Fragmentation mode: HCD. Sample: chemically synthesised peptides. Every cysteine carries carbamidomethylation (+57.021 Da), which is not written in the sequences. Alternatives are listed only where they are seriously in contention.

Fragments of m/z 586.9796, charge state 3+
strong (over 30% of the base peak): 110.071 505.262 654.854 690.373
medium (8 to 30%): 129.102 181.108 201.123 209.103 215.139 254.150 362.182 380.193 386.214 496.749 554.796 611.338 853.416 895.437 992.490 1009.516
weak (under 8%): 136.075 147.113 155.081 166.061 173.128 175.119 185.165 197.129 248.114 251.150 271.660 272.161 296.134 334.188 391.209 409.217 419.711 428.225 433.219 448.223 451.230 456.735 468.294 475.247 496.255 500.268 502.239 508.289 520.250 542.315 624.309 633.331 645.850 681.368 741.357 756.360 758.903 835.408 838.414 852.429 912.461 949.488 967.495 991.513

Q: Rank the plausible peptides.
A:
* EIHASLVPGPSERPGGR (99%)

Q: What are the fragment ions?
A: y10^2 = 505.262 | imm. H = 110.071 | y14^2 = 690.373 | y13^2 = 654.854 | internal HA = 209.103 | b3 = 380.193 | y10 = 1009.516 | internal VPG = 254.150 | b3-H2O = 362.182 | y10-NH3 = 992.490 | y10-NH3^2 = 496.749 | y11^2 = 554.796 | y4 = 386.214 | a2 = 215.139 | internal SL = 201.123 | internal HA-CO = 181.108 | y9-NH3 = 895.437 | y12^2 = 611.338 | internal SL-CO = 173.128 | internal ASL = 272.161 | y1 = 175.119 | y8-NH3^2 = 419.711 | y9^2 = 456.735 | b5-H2O = 520.250 | y15^2 = 758.903 | y8^2 = 428.225 | internal HAS = 296.134 | y8-NH3 = 838.414 | internal VP = 197.129 | y14-H2O^2 = 681.368 | internal PGPSER = 624.309 | internal PG = 155.081 | internal IHAS = 409.217 | b4-H2O = 433.219 | b6-H2O = 633.331 | y7-NH3 = 741.357 | y5 = 542.315 | b4 = 451.230 | internal IH = 251.150 | y10-H2O^2 = 496.255 | y5^2 = 271.660 | y13-H2O^2 = 645.850 | y9 = 912.461 | y10-H2O = 991.513 | y9-NH3^2 = 448.223

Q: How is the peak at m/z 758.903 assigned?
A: Peak at m/z 758.903, assigned y15^2: the last 15 residues (HASLVPGPSERPGGR), charge 2+.

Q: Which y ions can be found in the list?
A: y1, y4, y5, y8, y9, y10, y11, y12, y13, y14 and y15.

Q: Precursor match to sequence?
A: The theoretical m/z is 586.9797, which gives an error of -0.2 ppm.